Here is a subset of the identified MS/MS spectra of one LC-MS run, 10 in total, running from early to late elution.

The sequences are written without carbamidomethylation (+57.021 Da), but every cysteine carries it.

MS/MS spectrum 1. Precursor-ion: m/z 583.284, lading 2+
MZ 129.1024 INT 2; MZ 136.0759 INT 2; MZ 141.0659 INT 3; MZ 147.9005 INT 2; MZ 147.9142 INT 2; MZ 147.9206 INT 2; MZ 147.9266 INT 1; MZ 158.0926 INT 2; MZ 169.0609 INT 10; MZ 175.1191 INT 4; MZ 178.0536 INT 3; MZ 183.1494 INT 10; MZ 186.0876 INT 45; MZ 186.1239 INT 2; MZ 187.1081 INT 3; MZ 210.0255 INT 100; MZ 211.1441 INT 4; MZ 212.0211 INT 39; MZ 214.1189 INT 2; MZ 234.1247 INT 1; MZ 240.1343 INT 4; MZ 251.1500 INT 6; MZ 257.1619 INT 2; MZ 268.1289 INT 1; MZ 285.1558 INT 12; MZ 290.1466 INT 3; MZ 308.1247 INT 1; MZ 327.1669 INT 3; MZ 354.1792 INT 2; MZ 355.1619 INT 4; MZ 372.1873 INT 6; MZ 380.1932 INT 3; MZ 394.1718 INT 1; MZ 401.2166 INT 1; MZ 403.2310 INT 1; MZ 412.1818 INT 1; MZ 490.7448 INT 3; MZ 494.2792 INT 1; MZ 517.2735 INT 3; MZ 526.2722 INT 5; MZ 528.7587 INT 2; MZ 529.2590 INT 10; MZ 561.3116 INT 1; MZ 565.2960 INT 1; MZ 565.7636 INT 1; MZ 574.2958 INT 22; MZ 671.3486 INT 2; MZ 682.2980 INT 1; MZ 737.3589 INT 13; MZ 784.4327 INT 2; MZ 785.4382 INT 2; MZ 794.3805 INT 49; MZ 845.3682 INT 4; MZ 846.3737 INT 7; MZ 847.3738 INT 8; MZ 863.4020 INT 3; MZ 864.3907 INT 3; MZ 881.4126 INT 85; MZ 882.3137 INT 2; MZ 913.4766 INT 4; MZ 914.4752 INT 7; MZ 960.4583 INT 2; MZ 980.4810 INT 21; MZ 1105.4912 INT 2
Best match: ANVSGYGNIDR - 99%
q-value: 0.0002; Protein: DUF3068 domain-containing protein (cbdbA1635, A0A916KNK0); Measured neutral mass: 1164.553 Da
Ions assigned: 136.08 (imm. Y) | 158.09 (a2) | 169.06 (b2-NH3) | 175.12 (y1) | 186.09 (b2) | 186.12 (int(NV-CO)) | 187.11 (int(VS)) | 214.12 (int(NV)) | 257.16 (a3) | 268.13 (b3-NH3) | 285.16 (b3) | 290.15 (y2) | 308.12 (int(SGY)) | 354.18 (b4-H2O) | 355.16 (b4-NH3) | 372.19 (b4) | 403.23 (y3) | 412.18 (b5-NH3) | 490.74 (y9^2) | 517.27 (y4) | 574.30 (y5) | 737.36 (y6) | 794.38 (y7) | 863.40 (y8-H2O) | 864.39 (y8-NH3) | 881.41 (y8) | 980.48 (y9)

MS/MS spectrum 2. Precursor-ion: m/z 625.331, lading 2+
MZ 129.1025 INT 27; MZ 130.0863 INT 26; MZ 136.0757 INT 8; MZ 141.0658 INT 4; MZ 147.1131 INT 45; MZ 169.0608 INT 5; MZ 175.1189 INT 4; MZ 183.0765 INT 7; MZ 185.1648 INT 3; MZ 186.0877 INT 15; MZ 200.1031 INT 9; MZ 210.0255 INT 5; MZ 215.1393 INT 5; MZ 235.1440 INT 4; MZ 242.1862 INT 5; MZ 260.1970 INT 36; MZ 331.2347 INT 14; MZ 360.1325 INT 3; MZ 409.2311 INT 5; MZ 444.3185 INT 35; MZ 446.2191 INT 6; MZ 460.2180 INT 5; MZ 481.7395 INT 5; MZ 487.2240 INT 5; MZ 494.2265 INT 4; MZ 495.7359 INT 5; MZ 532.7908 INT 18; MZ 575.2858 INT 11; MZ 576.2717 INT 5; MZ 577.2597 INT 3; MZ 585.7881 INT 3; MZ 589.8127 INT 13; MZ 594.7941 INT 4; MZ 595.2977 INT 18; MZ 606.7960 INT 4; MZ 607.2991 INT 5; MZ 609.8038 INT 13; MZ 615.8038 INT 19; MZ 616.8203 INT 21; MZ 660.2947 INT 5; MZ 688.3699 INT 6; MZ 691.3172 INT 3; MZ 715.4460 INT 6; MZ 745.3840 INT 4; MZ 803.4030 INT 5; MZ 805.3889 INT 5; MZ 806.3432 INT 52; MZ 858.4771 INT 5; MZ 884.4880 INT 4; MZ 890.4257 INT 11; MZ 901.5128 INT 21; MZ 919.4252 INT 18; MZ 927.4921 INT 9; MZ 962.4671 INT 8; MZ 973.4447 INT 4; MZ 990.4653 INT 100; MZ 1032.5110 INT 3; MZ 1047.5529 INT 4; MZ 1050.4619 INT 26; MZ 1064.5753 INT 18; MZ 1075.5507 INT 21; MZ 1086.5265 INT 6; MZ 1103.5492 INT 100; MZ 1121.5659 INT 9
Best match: ANYGERDLALK - 99%
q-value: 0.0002; Protein: Uncharacterized protein (cbdbA59, A0A916KL87); Measured neutral mass: 1248.647 Da
Ions assigned: 129.10 (y1-H2O) | 130.09 (y1-NH3) | 136.08 (imm. Y) | 147.11 (y1) | 169.06 (b2-NH3) | 186.09 (b2) | 242.19 (y2-H2O) | 260.20 (y2) | 331.23 (y3) | 444.32 (y4) | 460.22 (b8^2) | 487.22 (b9-NH3^2) | 495.74 (b9^2) | 532.79 (y9^2) | 589.81 (y10^2) | 616.82 (prec-NH3^2) | 691.32 (b6) | 715.45 (y6) | 806.34 (b7) | 884.49 (y8-NH3) | 901.51 (y8) | 919.43 (b8) | 962.47 (a9) | 973.44 (b9-NH3) | 990.47 (b9) | 1047.55 (y9-NH3) | 1064.58 (y9) | 1075.55 (a10) | 1086.53 (b10-NH3) | 1103.55 (b10)

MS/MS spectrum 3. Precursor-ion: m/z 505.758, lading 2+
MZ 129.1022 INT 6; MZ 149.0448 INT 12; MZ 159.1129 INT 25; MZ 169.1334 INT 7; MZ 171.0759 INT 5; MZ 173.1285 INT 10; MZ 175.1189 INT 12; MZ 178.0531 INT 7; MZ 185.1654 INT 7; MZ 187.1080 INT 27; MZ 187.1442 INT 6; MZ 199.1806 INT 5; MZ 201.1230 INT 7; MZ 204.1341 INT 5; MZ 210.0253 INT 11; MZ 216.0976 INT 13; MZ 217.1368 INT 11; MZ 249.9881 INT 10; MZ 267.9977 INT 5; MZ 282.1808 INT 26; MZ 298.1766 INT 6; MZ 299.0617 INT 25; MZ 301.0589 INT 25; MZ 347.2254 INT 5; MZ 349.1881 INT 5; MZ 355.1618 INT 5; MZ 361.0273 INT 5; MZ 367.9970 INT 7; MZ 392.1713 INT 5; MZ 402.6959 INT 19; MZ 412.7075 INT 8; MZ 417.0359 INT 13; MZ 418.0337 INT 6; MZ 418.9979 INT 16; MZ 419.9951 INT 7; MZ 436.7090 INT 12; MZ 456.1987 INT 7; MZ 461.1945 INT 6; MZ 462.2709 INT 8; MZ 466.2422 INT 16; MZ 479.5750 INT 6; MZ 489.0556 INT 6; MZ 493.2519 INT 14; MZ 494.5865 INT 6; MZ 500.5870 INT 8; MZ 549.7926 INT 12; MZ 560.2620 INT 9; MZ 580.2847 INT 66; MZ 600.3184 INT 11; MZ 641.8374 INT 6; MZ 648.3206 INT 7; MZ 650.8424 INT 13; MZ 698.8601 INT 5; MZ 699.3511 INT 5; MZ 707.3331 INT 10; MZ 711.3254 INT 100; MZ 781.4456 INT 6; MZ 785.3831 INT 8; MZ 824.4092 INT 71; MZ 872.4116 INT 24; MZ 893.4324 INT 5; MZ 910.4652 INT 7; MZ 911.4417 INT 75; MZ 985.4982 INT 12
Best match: VSLMNYQR - 99%
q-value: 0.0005; Protein: BFN domain-containing protein (cbdbA530, A0A916KM05); Measured neutral mass: 1009.501 Da
Ions assigned: 159.11 (a2) | 173.13 (int(SL-CO)) | 175.12 (y1) | 187.11 (b2) | 201.12 (int(SL)) | 282.18 (b3-H2O) | 412.71 (y6^2) | 466.24 (y3) | 580.28 (y4) | 711.33 (y5) | 824.41 (y6) | 893.43 (y7-H2O) | 911.44 (y7)

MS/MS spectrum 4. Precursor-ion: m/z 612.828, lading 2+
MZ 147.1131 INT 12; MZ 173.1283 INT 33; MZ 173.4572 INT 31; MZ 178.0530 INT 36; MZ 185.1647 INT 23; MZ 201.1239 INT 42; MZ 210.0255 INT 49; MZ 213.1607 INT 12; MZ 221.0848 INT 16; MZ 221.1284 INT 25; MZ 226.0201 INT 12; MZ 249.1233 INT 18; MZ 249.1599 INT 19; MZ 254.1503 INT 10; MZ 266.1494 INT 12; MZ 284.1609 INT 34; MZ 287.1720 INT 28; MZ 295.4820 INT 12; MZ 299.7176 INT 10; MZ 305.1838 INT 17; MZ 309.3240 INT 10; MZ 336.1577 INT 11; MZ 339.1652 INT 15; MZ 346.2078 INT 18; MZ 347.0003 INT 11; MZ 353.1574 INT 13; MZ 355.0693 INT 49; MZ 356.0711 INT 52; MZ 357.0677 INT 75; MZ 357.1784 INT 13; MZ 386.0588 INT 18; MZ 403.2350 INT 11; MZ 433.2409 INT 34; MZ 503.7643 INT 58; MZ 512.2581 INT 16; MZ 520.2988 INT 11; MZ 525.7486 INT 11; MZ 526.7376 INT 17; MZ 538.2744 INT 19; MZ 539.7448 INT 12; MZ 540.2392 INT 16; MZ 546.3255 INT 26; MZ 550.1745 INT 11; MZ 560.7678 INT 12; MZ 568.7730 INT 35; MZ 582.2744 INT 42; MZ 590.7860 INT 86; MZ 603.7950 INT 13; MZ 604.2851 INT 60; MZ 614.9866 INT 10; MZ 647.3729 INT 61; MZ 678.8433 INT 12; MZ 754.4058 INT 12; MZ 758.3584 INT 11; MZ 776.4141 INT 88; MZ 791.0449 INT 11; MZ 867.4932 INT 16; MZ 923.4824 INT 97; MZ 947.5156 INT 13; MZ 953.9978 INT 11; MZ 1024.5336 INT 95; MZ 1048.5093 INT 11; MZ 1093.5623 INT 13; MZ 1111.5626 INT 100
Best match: ISTFETLSAQK - 99%
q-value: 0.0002; Protein: Nuclease SbcCD subunit C (cbdbA524, A0A916KM09); Measured neutral mass: 1223.641 Da
Ions assigned: 147.11 (y1) | 173.13 (a2) | 201.12 (b2) | 284.16 (b3-H2O) | 336.16 (int(STF)) | 346.21 (y3) | 433.24 (y4) | 503.76 (y9-H2O^2) | 546.33 (y5) | 647.37 (y6) | 776.41 (y7) | 923.48 (y8) | 1024.53 (y9) | 1093.56 (y10-H2O) | 1111.56 (y10)

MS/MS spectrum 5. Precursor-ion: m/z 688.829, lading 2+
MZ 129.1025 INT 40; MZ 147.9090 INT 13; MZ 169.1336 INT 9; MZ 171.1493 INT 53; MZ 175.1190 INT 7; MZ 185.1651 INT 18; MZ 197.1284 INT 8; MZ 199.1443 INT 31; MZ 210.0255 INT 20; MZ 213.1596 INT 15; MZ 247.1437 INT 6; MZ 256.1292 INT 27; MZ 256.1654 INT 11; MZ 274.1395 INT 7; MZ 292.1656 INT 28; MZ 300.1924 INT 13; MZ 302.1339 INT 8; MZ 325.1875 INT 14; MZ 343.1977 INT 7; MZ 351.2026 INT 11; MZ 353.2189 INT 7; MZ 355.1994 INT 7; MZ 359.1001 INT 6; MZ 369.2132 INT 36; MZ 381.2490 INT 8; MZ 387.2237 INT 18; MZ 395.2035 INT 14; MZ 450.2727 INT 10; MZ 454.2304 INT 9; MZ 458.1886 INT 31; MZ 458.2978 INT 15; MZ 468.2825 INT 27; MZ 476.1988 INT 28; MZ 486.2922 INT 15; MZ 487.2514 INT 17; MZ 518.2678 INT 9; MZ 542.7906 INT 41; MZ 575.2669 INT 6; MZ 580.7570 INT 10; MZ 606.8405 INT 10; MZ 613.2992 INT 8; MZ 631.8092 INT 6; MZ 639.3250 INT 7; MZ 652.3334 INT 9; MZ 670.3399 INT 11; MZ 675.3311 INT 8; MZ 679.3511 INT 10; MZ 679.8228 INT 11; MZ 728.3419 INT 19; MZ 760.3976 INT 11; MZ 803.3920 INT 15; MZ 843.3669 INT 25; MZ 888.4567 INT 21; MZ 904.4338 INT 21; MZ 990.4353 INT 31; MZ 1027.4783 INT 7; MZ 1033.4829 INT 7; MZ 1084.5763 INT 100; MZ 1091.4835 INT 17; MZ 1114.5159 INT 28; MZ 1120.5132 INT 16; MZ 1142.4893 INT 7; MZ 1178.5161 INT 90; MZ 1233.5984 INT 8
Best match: VVSTFDSM[Oxidation]VGYR - 99%
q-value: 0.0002; Protein: Cobalamin biosynthesis protein CobD (cobD, Q3ZX56); Measured neutral mass: 1375.643 Da
Ions assigned: 171.15 (a2) | 175.12 (y1) | 199.14 (b2) | 369.21 (b4-H2O) | 387.22 (b4) | 395.20 (y3) | 580.76 (y10-H2O^2) | 679.82 (prec-H2O^2) | 728.34 (y6) | 843.37 (y7) | 990.44 (y8) | 1027.48 (y9-CH4SO) | 1091.48 (y9) | 1114.52 (y10-CH4SO) | 1178.52 (y10)

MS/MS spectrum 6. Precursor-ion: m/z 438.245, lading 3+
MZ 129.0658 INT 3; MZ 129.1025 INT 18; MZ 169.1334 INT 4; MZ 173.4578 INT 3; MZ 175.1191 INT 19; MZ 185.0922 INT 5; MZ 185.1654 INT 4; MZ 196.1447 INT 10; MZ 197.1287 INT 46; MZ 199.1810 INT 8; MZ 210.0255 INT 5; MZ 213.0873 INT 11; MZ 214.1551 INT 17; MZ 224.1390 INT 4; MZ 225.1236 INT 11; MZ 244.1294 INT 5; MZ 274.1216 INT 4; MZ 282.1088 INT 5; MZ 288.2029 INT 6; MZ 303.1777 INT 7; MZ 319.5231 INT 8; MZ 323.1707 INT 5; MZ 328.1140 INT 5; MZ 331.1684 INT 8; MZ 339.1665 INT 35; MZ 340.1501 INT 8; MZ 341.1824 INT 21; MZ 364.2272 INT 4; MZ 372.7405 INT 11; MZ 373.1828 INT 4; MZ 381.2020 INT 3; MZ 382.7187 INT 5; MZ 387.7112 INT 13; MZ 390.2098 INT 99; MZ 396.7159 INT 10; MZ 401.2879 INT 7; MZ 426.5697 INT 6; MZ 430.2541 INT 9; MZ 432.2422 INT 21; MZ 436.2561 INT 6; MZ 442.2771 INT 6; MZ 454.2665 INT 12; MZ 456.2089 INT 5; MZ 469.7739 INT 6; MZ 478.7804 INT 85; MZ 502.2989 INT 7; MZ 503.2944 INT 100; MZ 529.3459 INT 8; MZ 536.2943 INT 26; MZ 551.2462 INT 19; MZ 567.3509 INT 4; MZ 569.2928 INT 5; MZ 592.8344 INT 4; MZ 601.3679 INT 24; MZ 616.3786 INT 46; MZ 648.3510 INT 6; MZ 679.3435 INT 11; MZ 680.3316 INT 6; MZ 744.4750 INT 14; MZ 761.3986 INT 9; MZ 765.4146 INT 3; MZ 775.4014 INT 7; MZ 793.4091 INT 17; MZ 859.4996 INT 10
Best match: QIDPDKLISQR - 99%
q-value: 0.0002; Protein: Pyridoxal 5'-phosphate synthase subunit PdxS (pdxS, Q3ZZB8); Measured neutral mass: 1311.713 Da
Ions assigned: 175.12 (y1) | 185.09 (int(DP-CO)) | 213.09 (int(DP)) | 214.16 (a2) | 224.14 (b2-H2O) | 225.12 (b2-NH3) | 244.13 (int(DK)) | 303.18 (y2) | 319.52 (y8^3) | 328.11 (int(DPD)) | 339.17 (b3-H2O) | 340.15 (b3-NH3) | 341.18 (int(PDK)) | 364.23 (y6-NH3^2) | 372.74 (y6^2) | 373.18 (y3-NH3) | 390.21 (y3) | 396.72 (b7-H2O^2) | 430.25 (y7^2) | 432.24 (prec-H2O^3) | 454.27 (int(PDKL)) | 456.21 (int(DPDK)) | 469.77 (y8-H2O^2) | 478.78 (y8^2) | 503.29 (y4) | 536.29 (y9^2) | 551.25 (b5-H2O) | 567.35 (int(PDKLI)) | 592.83 (y10^2) | 616.38 (y5) | 679.34 (b6-H2O) | 680.33 (b6-NH3) | 744.48 (y6) | 793.41 (b7-NH3) | 859.50 (y7)

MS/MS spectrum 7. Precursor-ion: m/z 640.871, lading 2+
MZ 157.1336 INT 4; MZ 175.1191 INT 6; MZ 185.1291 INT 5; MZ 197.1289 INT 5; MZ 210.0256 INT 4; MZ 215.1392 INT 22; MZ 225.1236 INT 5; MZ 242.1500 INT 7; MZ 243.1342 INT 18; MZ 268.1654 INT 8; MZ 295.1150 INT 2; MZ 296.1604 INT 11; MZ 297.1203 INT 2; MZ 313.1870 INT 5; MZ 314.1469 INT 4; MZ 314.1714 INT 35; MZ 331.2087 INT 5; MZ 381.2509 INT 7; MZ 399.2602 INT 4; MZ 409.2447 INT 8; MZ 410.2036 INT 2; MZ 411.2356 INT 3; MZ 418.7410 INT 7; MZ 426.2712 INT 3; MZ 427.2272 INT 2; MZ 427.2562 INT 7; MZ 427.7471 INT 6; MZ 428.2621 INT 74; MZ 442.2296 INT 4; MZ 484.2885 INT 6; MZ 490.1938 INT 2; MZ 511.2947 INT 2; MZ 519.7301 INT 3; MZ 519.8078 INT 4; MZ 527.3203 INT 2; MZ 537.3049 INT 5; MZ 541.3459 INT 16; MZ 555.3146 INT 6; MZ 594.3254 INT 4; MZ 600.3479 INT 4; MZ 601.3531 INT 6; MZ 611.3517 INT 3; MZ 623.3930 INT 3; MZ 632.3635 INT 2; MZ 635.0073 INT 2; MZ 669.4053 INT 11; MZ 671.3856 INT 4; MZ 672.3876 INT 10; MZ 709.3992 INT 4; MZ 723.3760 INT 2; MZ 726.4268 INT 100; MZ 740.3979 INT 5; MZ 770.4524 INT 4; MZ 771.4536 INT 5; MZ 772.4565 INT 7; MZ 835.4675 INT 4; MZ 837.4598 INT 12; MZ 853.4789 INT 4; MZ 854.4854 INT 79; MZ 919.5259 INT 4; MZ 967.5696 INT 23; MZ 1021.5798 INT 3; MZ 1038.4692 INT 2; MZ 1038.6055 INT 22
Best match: ELALQGQIPGVR - 99%
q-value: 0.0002; Protein: Small ribosomal subunit protein uS14 (rpsZ, Q3ZZL1); Measured neutral mass: 1279.727 Da
Ions assigned: 157.13 (int(LA-CO)) | 175.12 (y1) | 185.13 (int(LA)) | 215.14 (a2) | 225.12 (b2-H2O) | 242.15 (int(LQ)) | 243.13 (b2) | 268.17 (int(IPG)) | 296.16 (b3-H2O) | 313.19 (int(ALQ)) | 314.15 (int(QGQ)) | 314.17 (b3) | 331.21 (y3) | 399.26 (a4) | 409.24 (b4-H2O) | 411.24 (y4-NH3) | 426.27 (int(LALQ)) | 427.23 (int(LQGQ)) | 427.26 (b4) | 427.75 (y8^2) | 428.26 (y4) | 484.29 (y9^2) | 511.29 (y10-NH3^2) | 519.81 (y10^2) | 527.32 (a5) | 537.30 (b5-H2O) | 541.35 (y5) | 555.31 (b5) | 594.33 (b6-H2O) | 632.36 (prec-NH3^2) | 669.41 (y6) | 709.40 (y7-NH3) | 726.43 (y7) | 740.40 (b7) | 835.47 (b8-H2O) | 837.46 (y8-NH3) | 853.48 (b8) | 854.49 (y8) | 967.57 (y9) | 1021.58 (y10-NH3) | 1038.61 (y10)

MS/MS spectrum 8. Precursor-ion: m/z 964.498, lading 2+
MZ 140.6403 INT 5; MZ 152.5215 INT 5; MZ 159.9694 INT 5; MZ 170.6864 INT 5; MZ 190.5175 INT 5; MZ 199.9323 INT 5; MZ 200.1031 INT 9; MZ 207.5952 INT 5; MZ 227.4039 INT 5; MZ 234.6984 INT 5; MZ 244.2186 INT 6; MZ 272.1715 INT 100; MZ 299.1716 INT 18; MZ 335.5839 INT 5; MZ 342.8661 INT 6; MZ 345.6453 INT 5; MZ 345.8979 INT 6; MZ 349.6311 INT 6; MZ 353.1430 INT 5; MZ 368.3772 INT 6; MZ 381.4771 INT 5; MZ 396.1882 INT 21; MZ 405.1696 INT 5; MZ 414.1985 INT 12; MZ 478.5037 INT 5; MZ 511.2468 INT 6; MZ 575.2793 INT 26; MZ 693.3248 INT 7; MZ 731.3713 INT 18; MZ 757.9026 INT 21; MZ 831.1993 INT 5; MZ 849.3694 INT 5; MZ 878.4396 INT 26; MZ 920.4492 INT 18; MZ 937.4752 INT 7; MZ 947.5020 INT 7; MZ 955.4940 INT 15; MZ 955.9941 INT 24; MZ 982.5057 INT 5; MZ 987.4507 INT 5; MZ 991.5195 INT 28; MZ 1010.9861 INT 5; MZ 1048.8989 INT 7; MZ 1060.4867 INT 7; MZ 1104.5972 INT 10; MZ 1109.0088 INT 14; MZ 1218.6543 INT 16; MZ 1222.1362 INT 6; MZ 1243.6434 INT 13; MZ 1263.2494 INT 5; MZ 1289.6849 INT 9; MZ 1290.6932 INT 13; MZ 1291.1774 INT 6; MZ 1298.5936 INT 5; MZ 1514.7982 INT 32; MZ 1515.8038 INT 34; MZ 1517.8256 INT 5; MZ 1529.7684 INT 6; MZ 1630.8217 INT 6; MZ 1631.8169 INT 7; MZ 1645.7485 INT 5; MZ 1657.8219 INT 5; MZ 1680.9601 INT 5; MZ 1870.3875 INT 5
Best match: QAVDPQANIIFGVSTDPR - 99%
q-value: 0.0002; Protein: Cell division protein FtsZ (ftsZ, A0A916KM83); Measured neutral mass: 1926.981 Da
Ions assigned: 200.10 (b2) | 272.17 (y2) | 299.17 (b3) | 396.19 (b4-H2O) | 414.20 (b4) | 511.25 (b5) | 575.28 (y5) | 693.32 (b7-NH3) | 731.37 (y7) | 757.90 (y14^2) | 878.44 (y8) | 920.45 (b9-NH3) | 937.48 (b9) | 955.49 (prec-H2O^2) | 955.99 (prec-H2O^2+i) | 991.52 (y9) | 1104.60 (y10) | 1218.65 (y11) | 1289.68 (y12) | 1290.69 (y12+i) | 1514.80 (y14) | 1515.80 (y14+i)

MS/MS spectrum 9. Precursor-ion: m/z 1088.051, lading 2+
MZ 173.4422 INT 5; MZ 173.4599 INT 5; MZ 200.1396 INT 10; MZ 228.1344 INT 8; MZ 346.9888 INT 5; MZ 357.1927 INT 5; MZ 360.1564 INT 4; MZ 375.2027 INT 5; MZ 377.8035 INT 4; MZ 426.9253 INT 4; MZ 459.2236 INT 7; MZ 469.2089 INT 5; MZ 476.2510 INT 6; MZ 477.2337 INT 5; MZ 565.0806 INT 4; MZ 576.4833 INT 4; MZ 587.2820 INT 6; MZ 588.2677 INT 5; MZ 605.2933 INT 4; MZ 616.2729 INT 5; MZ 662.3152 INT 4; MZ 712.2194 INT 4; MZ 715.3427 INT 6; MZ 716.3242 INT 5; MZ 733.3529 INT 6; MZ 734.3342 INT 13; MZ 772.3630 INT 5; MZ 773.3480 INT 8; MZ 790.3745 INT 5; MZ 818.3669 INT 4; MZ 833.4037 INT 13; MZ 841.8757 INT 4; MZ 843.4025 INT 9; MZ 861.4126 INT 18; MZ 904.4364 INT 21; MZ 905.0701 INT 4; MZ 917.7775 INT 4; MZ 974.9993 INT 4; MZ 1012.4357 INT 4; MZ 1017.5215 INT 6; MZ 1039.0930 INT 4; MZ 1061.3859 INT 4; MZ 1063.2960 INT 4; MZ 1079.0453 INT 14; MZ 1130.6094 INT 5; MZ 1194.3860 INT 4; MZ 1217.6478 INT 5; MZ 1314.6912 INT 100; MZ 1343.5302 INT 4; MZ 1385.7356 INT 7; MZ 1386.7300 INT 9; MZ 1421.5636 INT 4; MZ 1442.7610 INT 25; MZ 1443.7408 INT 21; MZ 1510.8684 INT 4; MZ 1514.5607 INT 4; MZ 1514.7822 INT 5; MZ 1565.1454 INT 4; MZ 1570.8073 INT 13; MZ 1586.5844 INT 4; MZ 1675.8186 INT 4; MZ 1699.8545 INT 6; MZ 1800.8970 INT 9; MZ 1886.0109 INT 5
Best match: QVFTEGAGAPSLIAVEQDASGK - 99%
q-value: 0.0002; Protein: Ketol-acid reductoisomerase (NADP(+)) (ilvC, Q3ZXI2); Measured neutral mass: 2174.087 Da
Ions assigned: 200.14 (a2) | 228.13 (b2) | 357.19 (b3-H2O) | 375.20 (b3) | 459.22 (b4-NH3) | 476.25 (b4) | 477.23 (y5) | 587.28 (b5-H2O) | 588.27 (b5-NH3) | 605.29 (b5) | 662.32 (b6) | 715.34 (b7-H2O) | 716.32 (b7-NH3) | 733.35 (b7) | 734.33 (y7) | 772.36 (b8-H2O) | 773.35 (b8-NH3) | 790.37 (b8) | 833.40 (y8) | 843.40 (b9-H2O) | 861.41 (b9) | 904.44 (y9) | 1017.52 (y10) | 1079.05 (prec-H2O^2) | 1130.61 (y11) | 1217.65 (y12) | 1314.69 (y13) | 1385.74 (y14) | 1386.73 (y14+i) | 1442.76 (y15) | 1570.81 (b16) | 1699.85 (y18) | 1800.90 (y19)

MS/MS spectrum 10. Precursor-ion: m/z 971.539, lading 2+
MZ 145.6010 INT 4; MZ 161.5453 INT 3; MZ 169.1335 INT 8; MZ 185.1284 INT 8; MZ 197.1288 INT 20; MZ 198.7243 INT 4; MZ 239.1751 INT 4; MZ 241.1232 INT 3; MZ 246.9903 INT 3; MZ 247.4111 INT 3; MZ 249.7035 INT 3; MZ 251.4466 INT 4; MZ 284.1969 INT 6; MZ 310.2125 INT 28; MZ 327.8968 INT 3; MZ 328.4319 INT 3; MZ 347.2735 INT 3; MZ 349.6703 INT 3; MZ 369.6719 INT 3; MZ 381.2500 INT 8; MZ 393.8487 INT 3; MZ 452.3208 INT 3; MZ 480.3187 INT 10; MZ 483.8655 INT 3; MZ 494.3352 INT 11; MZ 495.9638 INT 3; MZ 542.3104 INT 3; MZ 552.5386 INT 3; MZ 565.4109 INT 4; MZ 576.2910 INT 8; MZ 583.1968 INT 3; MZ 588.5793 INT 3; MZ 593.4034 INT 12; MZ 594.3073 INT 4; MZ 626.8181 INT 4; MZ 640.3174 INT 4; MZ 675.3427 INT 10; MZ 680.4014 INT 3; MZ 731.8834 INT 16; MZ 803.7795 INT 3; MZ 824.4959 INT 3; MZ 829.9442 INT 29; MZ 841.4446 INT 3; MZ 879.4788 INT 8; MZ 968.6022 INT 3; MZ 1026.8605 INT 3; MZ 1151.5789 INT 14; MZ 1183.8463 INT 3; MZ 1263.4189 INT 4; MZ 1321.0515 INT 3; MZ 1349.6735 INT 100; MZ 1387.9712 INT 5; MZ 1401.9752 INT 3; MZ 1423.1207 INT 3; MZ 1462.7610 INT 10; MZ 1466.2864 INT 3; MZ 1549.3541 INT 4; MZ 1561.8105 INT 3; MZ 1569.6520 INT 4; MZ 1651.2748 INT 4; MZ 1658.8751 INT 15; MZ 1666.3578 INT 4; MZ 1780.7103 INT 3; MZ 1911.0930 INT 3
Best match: ALVPVLPTPEEFPYTIR - 90%
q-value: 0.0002; Protein: Polyribonucleotide nucleotidyltransferase (pnp, Q3ZXV6); Measured neutral mass: 1941.063 Da
Ions assigned: 169.13 (int(VP-CO)) | 185.13 (b2) | 197.13 (int(VP)) | 284.20 (b3) | 310.21 (int(LVP)) | 381.25 (b4) | 452.32 (a5) | 480.32 (b5) | 565.41 (a6) | 576.29 (y9^2) | 593.40 (b6) | 626.82 (y10^2) | 675.34 (y11^2) | 731.88 (y12^2) | 829.94 (y14^2) | 879.48 (y15^2) | 1151.58 (y9) | 1349.67 (y11) | 1462.76 (y12) | 1658.88 (y14)

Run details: Taxonomy: Dehalococcoides mccartyi CBDB1. Sample details: strain: CBDB1; material: cells; medium: carbonate-buffered synthetic medium with acetate, hydrogen and 1,2,3-trichlorobenzene. The protease here was trypsin.